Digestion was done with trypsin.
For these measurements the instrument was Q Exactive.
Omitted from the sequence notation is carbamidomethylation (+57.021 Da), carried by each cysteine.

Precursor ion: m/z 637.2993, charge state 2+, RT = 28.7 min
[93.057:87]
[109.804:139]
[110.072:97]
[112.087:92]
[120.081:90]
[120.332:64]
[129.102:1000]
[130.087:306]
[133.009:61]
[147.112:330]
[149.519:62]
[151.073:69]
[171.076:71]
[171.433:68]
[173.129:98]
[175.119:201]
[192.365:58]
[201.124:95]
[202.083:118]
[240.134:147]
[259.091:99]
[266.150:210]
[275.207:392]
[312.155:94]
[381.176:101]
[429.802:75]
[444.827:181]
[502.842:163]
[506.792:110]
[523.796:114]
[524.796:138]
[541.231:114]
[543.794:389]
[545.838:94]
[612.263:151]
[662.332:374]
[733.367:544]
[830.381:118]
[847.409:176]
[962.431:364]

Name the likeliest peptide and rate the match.
(pyro)-QSLDNAEEEKK (confident)

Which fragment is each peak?
m/z 129.102: y1-H2O
m/z 130.087: y1-NH3
m/z 147.112: y1
m/z 171.076: a2
m/z 173.129: int SL-CO
m/z 201.124: int SL
m/z 259.091: int EE
m/z 275.207: y2
m/z 312.155: b3
m/z 541.231: b5
m/z 612.263: b6
m/z 662.332: y5
m/z 733.367: y6
m/z 830.381: y7-NH3
m/z 847.409: y7
m/z 962.431: y8

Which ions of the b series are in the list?
b3, b5 and b6.

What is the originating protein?
COP1-interactive protein 1 (CIP1, F4JZY1), residues 699 to 709 (other genes whose proteins hold it: 4).

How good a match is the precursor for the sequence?
Taking 637.2990 as the calculated m/z, the error equals +0.5 ppm.